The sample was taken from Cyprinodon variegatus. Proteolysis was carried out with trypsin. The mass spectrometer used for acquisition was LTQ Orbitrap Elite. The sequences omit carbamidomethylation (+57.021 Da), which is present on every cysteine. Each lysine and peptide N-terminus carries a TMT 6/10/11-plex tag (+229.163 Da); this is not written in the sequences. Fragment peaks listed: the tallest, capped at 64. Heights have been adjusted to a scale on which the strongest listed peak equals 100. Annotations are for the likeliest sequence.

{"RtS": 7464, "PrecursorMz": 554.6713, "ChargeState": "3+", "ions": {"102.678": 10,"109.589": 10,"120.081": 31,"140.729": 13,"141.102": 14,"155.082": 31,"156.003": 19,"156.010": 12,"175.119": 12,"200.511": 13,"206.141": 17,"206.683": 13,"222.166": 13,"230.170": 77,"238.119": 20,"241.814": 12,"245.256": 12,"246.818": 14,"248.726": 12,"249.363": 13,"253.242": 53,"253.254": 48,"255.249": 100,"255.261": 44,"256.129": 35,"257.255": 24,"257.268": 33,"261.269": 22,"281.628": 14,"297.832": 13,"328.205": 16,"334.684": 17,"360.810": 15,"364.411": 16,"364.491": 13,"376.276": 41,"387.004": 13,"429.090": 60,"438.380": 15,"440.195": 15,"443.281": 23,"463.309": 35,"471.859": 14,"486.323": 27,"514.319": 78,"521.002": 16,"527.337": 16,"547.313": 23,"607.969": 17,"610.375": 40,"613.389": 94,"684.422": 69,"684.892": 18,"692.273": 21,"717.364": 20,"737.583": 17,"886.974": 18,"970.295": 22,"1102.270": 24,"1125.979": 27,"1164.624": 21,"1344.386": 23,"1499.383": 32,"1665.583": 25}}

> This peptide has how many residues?
Residue count: 12.

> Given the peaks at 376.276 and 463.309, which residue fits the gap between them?
The distance between the peaks is 87.033, which fits the residue mass of serine (S), 87.032.

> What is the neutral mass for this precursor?
It is 1660.992 Da, since (m/z − 1.00728) × 3 gives that value.

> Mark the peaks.
- y1, 376.276
- y2, 463.309
- y3, 610.375
- b2, 443.281
- b3, 514.319
- b4, 613.389
- b5, 684.422
- a3, 486.323
- int PGT-H2O, 238.119
- int PGT, 256.129
- imm. F, 120.081
- cleaved tag, 230.170

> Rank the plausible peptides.
VNAVAPGTIFSK (prob. 99%)